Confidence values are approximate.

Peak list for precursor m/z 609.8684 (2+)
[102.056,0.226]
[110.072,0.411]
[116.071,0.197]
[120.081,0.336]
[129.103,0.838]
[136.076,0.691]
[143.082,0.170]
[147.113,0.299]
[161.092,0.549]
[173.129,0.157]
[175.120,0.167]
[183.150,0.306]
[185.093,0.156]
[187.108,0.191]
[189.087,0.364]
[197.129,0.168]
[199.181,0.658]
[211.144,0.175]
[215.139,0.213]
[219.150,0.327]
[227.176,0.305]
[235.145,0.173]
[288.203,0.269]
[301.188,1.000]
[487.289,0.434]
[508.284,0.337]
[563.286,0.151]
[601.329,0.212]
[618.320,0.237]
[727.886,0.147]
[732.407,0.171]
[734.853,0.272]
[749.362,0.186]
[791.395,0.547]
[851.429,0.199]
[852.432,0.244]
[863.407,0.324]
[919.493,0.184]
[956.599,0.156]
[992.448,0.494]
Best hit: VYC[Carbamidomethyl]IVLVKPK
Confidence in the match: uncertain, 60%
Neutral mass: 1217.722 Da
Annotated peaks:
m/z 129.103: y1-H2O
m/z 136.076: immonium Y
m/z 147.113: y1
m/z 235.145: a2
m/z 956.599: y8

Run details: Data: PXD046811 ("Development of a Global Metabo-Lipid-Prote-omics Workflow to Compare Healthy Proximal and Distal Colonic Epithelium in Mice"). The biological material was derived from Mus musculus. Conditions of this sample: genotype: wild type; health: healthy. Digestion of the proteins employed trypsin. Instrument: Q Exactive HF-X; fragmentation: HCD.